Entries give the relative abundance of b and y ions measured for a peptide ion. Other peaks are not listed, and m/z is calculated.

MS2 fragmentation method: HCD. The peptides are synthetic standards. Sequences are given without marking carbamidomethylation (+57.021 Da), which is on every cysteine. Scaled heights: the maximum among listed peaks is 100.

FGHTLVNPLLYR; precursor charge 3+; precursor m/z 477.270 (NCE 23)
979.536,2.00 b9
775.446,7.00 y6
769.399,52.98 b7
661.403,81.98 y5
655.356,28.00 b6
564.350,23.00 y4
556.288,14.00 b5
490.272,7.00 b9 2+
451.266,100.00 y3
443.204,3.00 b4
433.730,46.00 b8 2+
388.227,12.00 y6 2+
385.203,22.00 b7 2+
342.156,2.00 b3
338.182,20.00 y2
331.205,95.02 y5 2+
328.182,3.00 b6 2+
278.648,1.00 b5 2+
175.119,3.00 y1

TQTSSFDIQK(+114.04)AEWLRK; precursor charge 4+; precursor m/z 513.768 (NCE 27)
1044.595,4.00 y7
861.452,27.00 y13 2+
817.936,75.00 y12 2+
802.457,14.00 y6
774.420,34.01 y11 2+
767.321,26.00 b7
731.420,13.00 y5
700.886,100.00 y10 2+
643.372,62.01 y9 2+
608.320,26.00 y14 3+
602.377,14.00 y4
586.830,77.00 y8 2+
574.637,9.00 y13 3+
545.626,5.00 y12 3+
522.801,42.99 y7 2+
516.616,9.00 y11 3+
505.225,13.00 b5
467.593,9.00 y10 3+
429.251,22.00 y9 3+
418.193,4.00 b4
416.298,7.00 y3
401.732,8.00 y6 2+
331.161,12.00 b3
303.214,7.00 y2
301.692,8.00 y4 2+
230.114,48.00 b2
147.113,7.00 y1

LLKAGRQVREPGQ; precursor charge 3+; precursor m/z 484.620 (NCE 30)
669.884,35.01 y12 2+
653.391,3.00 b12 2+
613.342,100.00 y11 2+
549.294,34.01 y10 2+
513.776,7.00 y9 2+
301.151,2.00 y3
227.175,5.00 b2
147.076,11.00 y1

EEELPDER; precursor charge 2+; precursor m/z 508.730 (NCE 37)
887.411,2.00 y7
758.368,15.00 y6
629.325,12.00 y5
516.241,66.99 y4
419.188,10.00 y3
388.135,3.00 b3
304.162,100.00 y2
259.092,11.00 b2
258.624,13.00 y4 2+
175.119,26.00 y1

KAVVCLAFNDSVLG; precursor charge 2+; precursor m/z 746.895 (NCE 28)
1304.667,52.59 b12
1205.598,39.18 b11
1118.566,11.34 b10
1003.539,10.31 b9
889.496,37.11 b8
751.362,3.09 y7
742.428,52.59 b7
709.379,4.12 b13 2+
671.391,26.81 b6
652.837,7.21 b12 2+
603.303,79.39 b11 2+
559.787,35.06 b10 2+
558.307,14.43 b5
502.273,11.34 b9 2+
445.252,5.15 b8 2+
398.276,30.93 b4
371.718,3.09 b7 2+
299.208,15.47 b3
288.192,5.15 y3
200.139,3.09 b2
189.123,100.00 y2

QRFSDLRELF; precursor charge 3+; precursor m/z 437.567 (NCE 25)
879.457,2.00 y7
792.425,4.00 y6
677.398,9.00 y5
634.294,23.00 b5
591.817,4.00 y9 2+
573.307,100.00 b9 2+
564.314,22.00 y4
519.267,2.00 b4
516.765,64.01 b8 2+
452.243,6.00 b7 2+
432.235,8.00 b3
317.651,3.00 b5 2+
285.167,2.00 b2
279.170,6.00 y2
166.086,71.00 y1

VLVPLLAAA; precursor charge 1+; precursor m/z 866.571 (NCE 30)
706.486,10.00 b7
654.419,8.00 y7
635.449,15.00 b6
555.350,100.00 y6
522.365,15.00 b5
409.281,11.00 b4
345.213,13.00 y4
312.228,16.00 b3
213.160,36.01 b2
161.092,9.00 y2

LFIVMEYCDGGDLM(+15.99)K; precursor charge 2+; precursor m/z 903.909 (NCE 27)
1546.659,16.00 y13
1433.575,48.00 y12
1400.586,2.00 b12
1334.506,83.01 y11
1203.466,50.98 y10
1074.423,52.00 y9
911.360,32.01 y8
896.459,5.00 b7
847.367,8.00 y14 2+
773.833,4.00 y13 2+
751.329,13.00 y7
733.395,7.00 b6
717.291,4.00 y12 2+
667.757,6.00 y11 2+
636.302,17.00 y6
604.353,6.00 b5
579.281,6.00 y5
537.715,1.00 y9 2+
522.259,2.00 y4
473.312,22.00 b4
407.232,9.00 y3
374.244,62.99 b3
294.148,8.00 y2
261.160,100.00 b2
147.113,6.00 y1

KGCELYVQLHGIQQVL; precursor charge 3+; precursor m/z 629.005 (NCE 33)
1398.720,1.00 b12
1228.614,3.00 b10
1091.555,11.00 b9
978.471,5.00 b8
877.456,4.00 b15 2+
850.413,12.00 b7
827.922,60.99 b14 2+
794.452,1.00 y7
763.893,100.00 b13 2+
751.344,26.00 b6
699.864,68.99 b12 2+
643.322,79.00 b11 2+
614.811,22.00 b10 2+
588.281,25.00 b5
546.281,2.00 b9 2+
489.739,2.00 b8 2+
475.197,8.00 b4
425.710,3.00 b7 2+
376.176,2.00 b6 2+
359.229,1.00 y3
346.154,4.00 b3
231.170,22.00 y2
186.124,3.00 b2
132.102,54.98 y1

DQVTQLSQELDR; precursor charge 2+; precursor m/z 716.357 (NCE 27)
1188.622,18.01 y10
1089.553,52.00 y9
1029.485,1.00 b9
988.506,21.00 y8
860.447,29.00 y7
772.384,1.00 b7
747.363,46.00 y6
685.352,8.00 b6
660.331,10.00 y5
594.815,3.00 y10 2+
572.267,5.00 b5
545.280,3.00 y9 2+
532.273,8.00 y4
494.757,2.00 y8 2+
444.209,12.00 b4
403.230,6.00 y3
343.161,28.00 b3
290.146,7.00 y2
244.093,100.00 b2
175.119,7.00 y1